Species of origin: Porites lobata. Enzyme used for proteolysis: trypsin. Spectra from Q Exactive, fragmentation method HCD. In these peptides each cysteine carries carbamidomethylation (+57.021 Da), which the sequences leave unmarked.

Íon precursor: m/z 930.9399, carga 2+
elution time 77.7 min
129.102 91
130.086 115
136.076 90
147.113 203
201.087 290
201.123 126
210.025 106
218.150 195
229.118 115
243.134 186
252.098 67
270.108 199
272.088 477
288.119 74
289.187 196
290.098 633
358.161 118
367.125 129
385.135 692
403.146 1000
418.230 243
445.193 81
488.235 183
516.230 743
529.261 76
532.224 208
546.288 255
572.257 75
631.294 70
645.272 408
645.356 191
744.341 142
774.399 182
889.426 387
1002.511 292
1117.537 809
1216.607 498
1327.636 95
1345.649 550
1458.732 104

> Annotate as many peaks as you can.
mz,ion
147.113,y1
218.150,y2
289.187,y3
418.230,y4
546.288,y5
645.356,y6
774.399,y7
889.426,y8
1002.511,y9
1117.537,y10
1216.607,y11
1345.649,y12
1458.732,y13
201.087,b2
288.119,b3
403.146,b4
516.230,b5
645.272,b6
744.341,b7
129.102,y1-H2O
130.086,y1-NH3
201.123,y2-NH3
529.261,y5-NH3
1327.636,y12-H2O
270.108,b3-H2O
385.135,b4-H2O
488.235,a5
229.118,DI internal
243.134,IE internal
272.088,SSD-H2O internal
290.098,SSD internal
358.161,DIE internal
445.193,SDIE internal

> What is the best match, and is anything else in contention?
(ac)-ASSDIEVDLDEVQEAAK - confident

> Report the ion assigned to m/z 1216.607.
At m/z 1216.607 the ion is y11, which denotes the last 11 residues (VDLDEVQEAAK), charge 1+.

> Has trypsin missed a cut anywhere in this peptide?
There are none.

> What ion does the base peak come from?
The signal at m/z 403.146 is annotated b4: the first 4 residues (ASSD), charge 1+.